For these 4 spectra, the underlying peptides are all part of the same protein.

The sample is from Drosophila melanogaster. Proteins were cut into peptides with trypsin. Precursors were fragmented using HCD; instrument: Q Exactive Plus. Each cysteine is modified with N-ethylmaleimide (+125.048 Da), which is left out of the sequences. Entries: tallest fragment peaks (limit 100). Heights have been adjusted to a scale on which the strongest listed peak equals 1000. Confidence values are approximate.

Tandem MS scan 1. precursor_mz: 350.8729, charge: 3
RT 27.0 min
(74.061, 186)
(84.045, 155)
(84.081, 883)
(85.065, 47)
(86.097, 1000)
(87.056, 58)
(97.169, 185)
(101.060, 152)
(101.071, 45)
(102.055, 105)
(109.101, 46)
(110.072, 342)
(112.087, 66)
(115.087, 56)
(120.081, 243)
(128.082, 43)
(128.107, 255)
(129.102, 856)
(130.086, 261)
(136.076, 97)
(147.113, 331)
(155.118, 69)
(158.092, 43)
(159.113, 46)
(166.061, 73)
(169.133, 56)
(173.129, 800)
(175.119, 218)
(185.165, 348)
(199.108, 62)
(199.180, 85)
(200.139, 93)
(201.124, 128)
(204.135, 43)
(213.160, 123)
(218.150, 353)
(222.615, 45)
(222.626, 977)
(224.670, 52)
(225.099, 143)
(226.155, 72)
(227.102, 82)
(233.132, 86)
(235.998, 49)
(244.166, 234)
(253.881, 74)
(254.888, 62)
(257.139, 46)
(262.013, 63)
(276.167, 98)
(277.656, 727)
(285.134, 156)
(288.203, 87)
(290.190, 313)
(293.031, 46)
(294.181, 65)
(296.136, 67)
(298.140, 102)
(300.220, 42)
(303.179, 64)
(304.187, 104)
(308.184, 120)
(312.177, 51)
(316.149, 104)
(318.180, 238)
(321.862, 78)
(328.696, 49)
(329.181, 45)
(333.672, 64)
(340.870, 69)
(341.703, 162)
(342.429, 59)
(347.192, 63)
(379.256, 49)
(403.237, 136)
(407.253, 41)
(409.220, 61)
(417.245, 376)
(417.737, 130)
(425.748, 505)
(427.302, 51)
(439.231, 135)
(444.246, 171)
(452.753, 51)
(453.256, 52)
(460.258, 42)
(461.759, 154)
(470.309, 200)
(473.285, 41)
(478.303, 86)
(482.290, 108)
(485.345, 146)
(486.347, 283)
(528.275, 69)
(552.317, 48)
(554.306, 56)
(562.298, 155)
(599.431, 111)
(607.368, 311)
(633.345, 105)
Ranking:
1. SLLRHPEAK - 0.99
Explained peaks: 86.097: imm. L/I | 222.626: y4++ | 84.081: imm. K-NH3 | 129.102: y1-H2O | 173.129: a2 | 425.748: y7++ | 218.150: y2 | 110.072: imm. H | 147.113: y1 | 607.368: b5 | 130.086: y1-NH3 | 470.309: b4 | 74.061: y1++ | 444.246: y4 | 84.045: imm. E-H2O | 201.124: b2 | 482.290: y8++ | 102.055: imm. E | 304.187: b5++ | 298.140: internal PEA | 200.139: y2-H2O | 321.862: y8+++ | 112.087: imm. R-NH3 | 347.192: y3 | 453.256: b8++ isotope | 452.753: b8++ | 329.181: y3-H2O | 407.253: internal LRH | 473.285: y8-H2O++

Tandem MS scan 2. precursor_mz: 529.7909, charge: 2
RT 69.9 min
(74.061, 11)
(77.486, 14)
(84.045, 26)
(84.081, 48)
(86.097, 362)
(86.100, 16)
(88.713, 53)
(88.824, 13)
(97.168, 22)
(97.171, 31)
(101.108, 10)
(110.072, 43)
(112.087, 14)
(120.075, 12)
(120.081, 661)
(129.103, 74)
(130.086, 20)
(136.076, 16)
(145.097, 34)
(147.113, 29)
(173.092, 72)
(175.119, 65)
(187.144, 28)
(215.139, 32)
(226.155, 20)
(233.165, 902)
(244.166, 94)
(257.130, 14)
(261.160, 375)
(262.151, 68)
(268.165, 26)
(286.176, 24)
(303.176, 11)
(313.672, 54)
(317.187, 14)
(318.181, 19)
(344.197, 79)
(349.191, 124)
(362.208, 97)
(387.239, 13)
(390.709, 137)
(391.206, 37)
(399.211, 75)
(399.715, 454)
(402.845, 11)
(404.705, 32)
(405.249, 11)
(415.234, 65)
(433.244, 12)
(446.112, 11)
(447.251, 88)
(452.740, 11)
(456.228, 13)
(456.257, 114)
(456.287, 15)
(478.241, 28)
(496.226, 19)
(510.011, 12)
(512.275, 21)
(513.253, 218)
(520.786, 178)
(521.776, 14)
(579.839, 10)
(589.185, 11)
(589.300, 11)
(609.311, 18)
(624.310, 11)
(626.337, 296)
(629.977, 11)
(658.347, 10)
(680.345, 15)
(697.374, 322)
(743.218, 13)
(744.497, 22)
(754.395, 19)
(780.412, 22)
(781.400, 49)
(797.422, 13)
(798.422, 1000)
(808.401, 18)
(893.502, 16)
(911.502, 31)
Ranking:
1. FLTALNHSR - 0.99
Explained peaks: 798.422: y7 | 233.165: a2 | 120.081: imm. F | 399.715: y7++ | 261.160: b2 | 86.097: imm. L/I | 697.374: y6 | 626.337: y5 | 513.253: y4 | 520.786: p-H2O++ | 390.709: b7-NH3++ | 349.191: y6++ | 456.257: y8++ | 362.208: b3 | 447.251: y8-H2O++ | 344.197: b3-H2O | 399.211: y3 | 173.092: internal TA | 262.151: y2 | 175.119: y1 | 415.234: b4-H2O | 313.672: y5++ | 781.400: y7-NH3 | 110.072: imm. H | 391.206: y7-NH3++ | 145.097: internal TA-CO | 215.139: internal LT | 911.502: y8 | 187.144: internal LT-CO | 268.165: internal LTA-H2O | 286.176: internal LTA | 780.412: b7-NH3 | 496.226: y4-NH3 | 609.311: y5-NH3 | 893.502: y8-H2O | 680.345: y6-NH3 | 112.087: imm. R-NH3 | 257.130: y4++ | 433.244: b4 | 405.249: a4 | 74.061: imm. T

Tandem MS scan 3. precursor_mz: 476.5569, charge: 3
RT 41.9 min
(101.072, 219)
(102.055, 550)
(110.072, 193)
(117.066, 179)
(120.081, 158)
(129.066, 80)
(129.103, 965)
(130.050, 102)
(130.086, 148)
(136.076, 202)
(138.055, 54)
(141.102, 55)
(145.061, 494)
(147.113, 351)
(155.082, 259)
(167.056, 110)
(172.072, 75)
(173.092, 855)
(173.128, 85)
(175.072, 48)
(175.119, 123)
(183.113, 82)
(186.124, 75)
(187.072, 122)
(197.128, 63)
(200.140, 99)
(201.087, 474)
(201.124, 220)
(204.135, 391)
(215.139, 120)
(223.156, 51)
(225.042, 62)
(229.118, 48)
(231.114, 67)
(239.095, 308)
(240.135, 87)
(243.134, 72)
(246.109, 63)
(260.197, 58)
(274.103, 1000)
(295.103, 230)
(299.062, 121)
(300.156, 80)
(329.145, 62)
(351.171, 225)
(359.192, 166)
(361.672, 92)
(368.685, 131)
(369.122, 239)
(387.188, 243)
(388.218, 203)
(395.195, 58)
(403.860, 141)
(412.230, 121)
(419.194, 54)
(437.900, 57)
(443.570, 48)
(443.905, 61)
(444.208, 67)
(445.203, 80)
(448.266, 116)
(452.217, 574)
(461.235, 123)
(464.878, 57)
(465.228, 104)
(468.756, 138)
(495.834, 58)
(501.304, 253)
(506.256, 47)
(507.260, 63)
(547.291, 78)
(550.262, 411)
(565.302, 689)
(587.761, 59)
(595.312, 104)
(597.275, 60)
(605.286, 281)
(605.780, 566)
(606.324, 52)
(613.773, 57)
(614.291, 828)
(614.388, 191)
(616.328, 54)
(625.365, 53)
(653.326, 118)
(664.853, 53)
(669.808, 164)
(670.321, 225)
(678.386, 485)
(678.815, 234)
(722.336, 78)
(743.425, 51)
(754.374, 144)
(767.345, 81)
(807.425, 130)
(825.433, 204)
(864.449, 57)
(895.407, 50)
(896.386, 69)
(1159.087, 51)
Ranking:
1. AEQFYRGDQEGK - 0.99
Explained peaks: 129.103: y1-H2O | 173.092: a2 | 614.291: y10++ | 605.780: y10-NH3++ | 102.055: imm. E | 201.087: b2 | 550.262: y9++ | 204.135: y2 | 147.113: y1 | 605.286: y10-H2O++ | 678.815: y11++ | 101.072: imm. Q | 136.076: imm. Y | 669.808: y11-H2O++ | 120.081: imm. F | 130.086: y1-NH3 | 461.235: y4 | 186.124: y2-H2O | 444.208: y4-NH3 | 329.145: b3 | 395.195: y7++

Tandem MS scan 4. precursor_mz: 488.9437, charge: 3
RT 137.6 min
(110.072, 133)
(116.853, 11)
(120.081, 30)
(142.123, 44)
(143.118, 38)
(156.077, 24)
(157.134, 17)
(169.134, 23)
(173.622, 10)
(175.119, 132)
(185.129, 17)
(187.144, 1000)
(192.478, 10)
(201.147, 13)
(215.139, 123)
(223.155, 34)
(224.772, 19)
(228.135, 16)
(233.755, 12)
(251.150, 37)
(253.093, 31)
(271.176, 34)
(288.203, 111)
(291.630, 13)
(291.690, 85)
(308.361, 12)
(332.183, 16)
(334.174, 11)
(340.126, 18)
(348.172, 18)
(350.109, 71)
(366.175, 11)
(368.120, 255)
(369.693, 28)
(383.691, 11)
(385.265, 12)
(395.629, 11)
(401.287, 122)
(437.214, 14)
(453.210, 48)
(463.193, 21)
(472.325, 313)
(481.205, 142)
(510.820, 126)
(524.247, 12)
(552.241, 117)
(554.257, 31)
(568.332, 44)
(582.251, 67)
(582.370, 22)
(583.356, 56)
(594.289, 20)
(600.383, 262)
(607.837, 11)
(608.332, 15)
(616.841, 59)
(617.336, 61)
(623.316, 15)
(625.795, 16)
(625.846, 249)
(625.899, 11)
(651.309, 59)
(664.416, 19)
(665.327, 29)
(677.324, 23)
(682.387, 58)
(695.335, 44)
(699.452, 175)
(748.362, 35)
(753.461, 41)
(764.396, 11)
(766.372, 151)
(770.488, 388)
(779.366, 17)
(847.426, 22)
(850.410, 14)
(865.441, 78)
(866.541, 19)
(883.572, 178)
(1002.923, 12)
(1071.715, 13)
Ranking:
1. TIDDHLAVQAIIR - 0.99
Explained peaks: 187.144: a2 | 770.488: y7 | 472.325: y4 | 600.383: y5 | 368.120: internal DDH | 625.846: y11++ | 883.572: y8 | 699.452: y6 | 766.372: b7 | 481.205: internal IDDH | 110.072: imm. H | 175.119: y1 | 510.820: y9++ | 215.139: b2 | 401.287: y3 | 288.203: y2 | 865.441: b8 | 582.251: b5 | 617.336: y11-NH3++ | 616.841: y11-H2O++ | 682.387: y12++ | 583.356: y5-NH3 | 568.332: y10++ | 695.335: b6 | 753.461: y7-NH3 | 251.150: internal HL | 748.362: b7-H2O | 223.155: internal HL-CO | 271.176: y2-NH3 | 253.093: internal DH | 554.257: a5 | 677.324: b6-H2O | 847.426: b8-H2O | 866.541: y8-NH3 | 348.172: b6++ | 185.129: internal LA | 157.134: internal LA-CO | 228.135: internal VQ | 437.214: internal DHLA | 201.147: y3++ | 291.630: b5++ | 383.691: b7++ | 366.175: internal DHL

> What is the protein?
2-oxoglutarate dehydrogenase, mitochondrial (Ogdh1, A8JNU6).

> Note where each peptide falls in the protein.
TIDDHLAVQAIIR (123-135), AEQFYRGDQEGK (384-395), SLLRHPEAK (853-861), FLTALNHSR (965-973).

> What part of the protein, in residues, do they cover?
The sequence coverage is 43 of 1105 residues, equal to 4%.